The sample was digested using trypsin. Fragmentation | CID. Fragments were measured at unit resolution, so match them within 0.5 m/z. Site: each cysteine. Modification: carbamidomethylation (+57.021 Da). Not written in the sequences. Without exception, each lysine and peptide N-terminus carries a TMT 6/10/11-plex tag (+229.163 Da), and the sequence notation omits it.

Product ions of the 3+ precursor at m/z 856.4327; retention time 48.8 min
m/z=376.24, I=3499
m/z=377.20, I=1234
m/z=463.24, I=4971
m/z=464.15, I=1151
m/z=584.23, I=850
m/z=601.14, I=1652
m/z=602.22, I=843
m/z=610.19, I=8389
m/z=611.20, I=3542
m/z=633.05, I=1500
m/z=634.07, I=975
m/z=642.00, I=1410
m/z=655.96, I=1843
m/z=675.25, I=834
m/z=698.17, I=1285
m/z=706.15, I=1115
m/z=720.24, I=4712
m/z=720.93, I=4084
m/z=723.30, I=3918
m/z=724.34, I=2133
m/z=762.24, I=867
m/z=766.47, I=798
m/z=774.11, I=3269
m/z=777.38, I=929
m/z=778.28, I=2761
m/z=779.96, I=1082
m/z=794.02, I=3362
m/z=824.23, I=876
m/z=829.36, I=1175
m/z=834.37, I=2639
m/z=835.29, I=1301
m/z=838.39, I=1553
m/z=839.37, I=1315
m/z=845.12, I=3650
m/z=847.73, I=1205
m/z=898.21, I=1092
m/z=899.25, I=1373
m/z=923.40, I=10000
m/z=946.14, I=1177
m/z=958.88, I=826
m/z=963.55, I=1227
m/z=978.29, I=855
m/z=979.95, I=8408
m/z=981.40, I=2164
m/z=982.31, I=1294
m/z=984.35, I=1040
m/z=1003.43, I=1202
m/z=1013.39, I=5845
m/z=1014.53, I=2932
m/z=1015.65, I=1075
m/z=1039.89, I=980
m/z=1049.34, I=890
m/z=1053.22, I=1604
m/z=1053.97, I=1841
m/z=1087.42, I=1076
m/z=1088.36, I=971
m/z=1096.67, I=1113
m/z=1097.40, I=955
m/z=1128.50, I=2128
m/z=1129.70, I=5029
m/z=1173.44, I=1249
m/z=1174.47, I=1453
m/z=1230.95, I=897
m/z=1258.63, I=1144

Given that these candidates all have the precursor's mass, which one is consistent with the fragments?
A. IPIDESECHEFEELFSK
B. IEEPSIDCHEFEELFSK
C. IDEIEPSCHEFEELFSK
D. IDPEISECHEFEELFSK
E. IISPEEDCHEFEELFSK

Best fit: B
Matched b and y ions by option: 17 for A, 21 for B, 18 for C, 17 for D and 19 for E.

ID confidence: firm, 99%
Peak labels: 923.40 is b13(2+) | 979.95 is b14(2+) | 610.19 is y3 | 1013.39 is b7 | 463.24 is y2 | 720.24 is b10(2+) | 723.30 is y4 | 611.20 is y3 isotope | 376.24 is y1 | 794.02 is b11(2+) | 1014.53 is b7 isotope | 778.28 is y10(2+) | 834.37 is y5-H2O | 981.40 is y6 | 724.34 is y4 isotope | 1128.50 is y7 | 655.96 is b9(2+) | 601.14 is b3 | 982.31 is y6 isotope | 698.17 is b4 or y9(2+) | 1173.44 is b8 | 377.20 is y1 isotope | 464.15 is y2 isotope | 1096.67 is b16(2+) | 1087.42 is b16-H2O(2+) | 984.35 is y14(2+) | 602.22 is b3 isotope